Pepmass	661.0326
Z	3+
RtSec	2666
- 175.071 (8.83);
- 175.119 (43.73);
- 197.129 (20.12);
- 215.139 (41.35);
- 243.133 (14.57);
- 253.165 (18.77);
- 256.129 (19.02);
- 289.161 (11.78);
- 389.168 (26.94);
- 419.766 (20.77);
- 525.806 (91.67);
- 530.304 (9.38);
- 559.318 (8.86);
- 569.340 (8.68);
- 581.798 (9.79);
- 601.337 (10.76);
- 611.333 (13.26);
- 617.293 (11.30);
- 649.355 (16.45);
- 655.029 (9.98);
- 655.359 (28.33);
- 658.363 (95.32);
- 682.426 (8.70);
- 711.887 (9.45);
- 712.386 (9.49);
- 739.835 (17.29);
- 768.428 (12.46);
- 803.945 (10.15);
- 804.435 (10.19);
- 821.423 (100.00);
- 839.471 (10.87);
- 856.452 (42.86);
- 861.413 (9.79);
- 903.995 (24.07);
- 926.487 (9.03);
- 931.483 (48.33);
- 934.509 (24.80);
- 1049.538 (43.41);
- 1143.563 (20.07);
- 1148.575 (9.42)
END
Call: LRGEILRPDGSEVIAAER, 99%
Chemical formula: C84H145N27O28; Error: +0.4 ppm; Source protein: Porphobilinogen deaminase (hemC, A1B853); Organism: Paracoccus denitrificans; Stretches of unproven order: G3-I5, P8-D9, G10-V13
Fragment ions: 175.119: y1; 215.139: internal-EI-28; 243.133: internal-EI; 253.165: b2-17; 419.766: b7(2+); 525.806: b9(2+); 559.318: y5; 569.340: b5; 655.029: parent-18(3+); 655.359: parent-17(3+); 682.426: b6; 711.887: b13(2+); 712.386: b13(2+) isotope; 768.428: b14(2+); 803.945: b15(2+); 839.471: b16(2+); 856.452: y16(2+); 903.995: b17(2+); 931.483: y9; 934.509: y17(2+); 1143.563: y11
Likely also present: SSVDLYGAQIGGR, charge 2, m/z 661.84; its peaks: 175.071: b2; 289.161: y3; 389.168: b4; 530.304: y5; 601.337: y6; 658.363: y7; 821.423: y8; 1049.538: y10

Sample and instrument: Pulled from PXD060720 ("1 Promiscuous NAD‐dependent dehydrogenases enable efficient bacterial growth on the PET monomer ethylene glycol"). The origin of the sample is Paracoccus denitrificans SD1. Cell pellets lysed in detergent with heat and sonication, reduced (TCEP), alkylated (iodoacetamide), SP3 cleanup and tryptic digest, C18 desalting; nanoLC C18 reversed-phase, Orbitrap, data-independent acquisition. Sample conditions: material: cells. Digestion was done with trypsin. Instrument used: Orbitrap Exploris 480. Fragmentation used: HCD.